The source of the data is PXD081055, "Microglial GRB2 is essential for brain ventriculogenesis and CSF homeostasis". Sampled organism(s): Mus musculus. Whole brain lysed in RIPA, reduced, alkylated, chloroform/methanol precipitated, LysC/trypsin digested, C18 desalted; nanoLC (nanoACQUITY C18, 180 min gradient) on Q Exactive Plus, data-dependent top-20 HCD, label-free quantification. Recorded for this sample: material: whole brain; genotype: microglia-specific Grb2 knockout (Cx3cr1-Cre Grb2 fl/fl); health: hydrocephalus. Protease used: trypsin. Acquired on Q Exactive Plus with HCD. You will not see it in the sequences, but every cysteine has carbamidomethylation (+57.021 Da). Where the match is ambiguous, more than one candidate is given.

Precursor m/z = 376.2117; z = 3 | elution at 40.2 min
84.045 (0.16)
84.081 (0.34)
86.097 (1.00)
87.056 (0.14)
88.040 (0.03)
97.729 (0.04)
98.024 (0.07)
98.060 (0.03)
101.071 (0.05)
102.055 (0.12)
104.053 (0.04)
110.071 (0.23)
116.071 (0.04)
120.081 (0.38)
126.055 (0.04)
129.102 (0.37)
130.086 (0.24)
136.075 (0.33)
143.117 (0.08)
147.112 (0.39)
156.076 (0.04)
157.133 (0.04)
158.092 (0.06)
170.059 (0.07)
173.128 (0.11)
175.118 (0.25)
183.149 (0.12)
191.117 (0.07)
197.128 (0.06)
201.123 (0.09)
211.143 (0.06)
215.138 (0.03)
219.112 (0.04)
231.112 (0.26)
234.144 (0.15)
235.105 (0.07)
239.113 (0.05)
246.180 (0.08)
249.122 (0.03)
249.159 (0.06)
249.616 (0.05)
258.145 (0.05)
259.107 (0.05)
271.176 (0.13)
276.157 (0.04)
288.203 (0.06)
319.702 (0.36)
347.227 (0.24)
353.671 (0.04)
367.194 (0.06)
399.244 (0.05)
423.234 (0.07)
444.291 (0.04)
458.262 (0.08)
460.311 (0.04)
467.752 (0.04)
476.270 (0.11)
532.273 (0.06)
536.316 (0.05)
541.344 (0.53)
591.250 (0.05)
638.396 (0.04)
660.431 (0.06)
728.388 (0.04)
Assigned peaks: 147.11: y(1) +K, 246.18: y(2) +V, 347.23: y(3) +T, 460.31: y(4) +I, 660.43: y(6) +LS, 399.24: y(7)++ +H, 129.10: y(1)-H2O, 130.09: y(1)-NH3, 87.06: a(1), 84.08: immonium K-NH3, 86.10: immonium L/I, 110.07: immonium H
Call: NNTHLSITVK
Confidence: 99%
Other candidates: -
PTMs: none | Formula: C48H83N15O16 | Calculated monoisotopic mass: 1125.6142 Da | Error: -0.8 ppm | Explained intensity: 39% | Cleavages seen: 6 of 9 | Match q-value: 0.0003 | Source protein: Rap guanine nucleotide exchange factor 2 (Rapgef2, Q8CHG7) | Position in protein: 455-464 | Taxon: Mus musculus | Measured neutral mass: 1125.613 Da | Residues the ladder does not order: N1-T3, L5-S6